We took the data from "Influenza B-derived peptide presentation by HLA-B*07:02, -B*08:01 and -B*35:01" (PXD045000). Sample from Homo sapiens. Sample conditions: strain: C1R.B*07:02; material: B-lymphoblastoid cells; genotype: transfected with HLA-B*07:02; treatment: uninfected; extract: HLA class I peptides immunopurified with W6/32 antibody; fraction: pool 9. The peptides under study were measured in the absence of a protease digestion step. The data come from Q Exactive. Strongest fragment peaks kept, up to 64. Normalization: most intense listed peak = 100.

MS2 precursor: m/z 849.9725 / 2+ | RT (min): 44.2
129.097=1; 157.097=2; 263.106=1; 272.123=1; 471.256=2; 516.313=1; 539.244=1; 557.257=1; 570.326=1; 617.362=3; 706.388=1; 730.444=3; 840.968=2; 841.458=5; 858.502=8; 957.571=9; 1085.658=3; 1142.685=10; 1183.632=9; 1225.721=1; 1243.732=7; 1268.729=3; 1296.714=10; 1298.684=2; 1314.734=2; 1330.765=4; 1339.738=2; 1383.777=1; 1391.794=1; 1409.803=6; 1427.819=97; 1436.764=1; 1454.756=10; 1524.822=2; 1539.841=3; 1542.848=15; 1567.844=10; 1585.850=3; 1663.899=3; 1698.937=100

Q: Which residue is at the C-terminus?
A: L/I, that is, leucine or isoleucine.

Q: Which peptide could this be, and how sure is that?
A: GVDPSTGKVQLTRDII
Match confidence: near certain, 99%

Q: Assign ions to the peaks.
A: 1698.94 parent | 1427.82 y13 | 1542.85 y14 | 1454.76 b14 | 1142.69 y10 | 1567.84 b15 | 1183.63 b12 | 957.57 y8 | 858.50 y7 | 1243.73 y11 | 1409.80 y13-H2O | 1330.77 y12 | 1539.84 a15 | 730.44 y6 | 1085.66 y9 | 617.36 y5 | 471.26 int. PSTGK | 157.10 b2 | 840.97 parent-H2O^2+ | 1339.74 b13 | 1524.82 y14-H2O | 272.12 b3 | 1225.72 y11-H2O | 539.24 b6-H2O | 570.33 int. PSTGKV | 516.31 y4 | 557.26 b6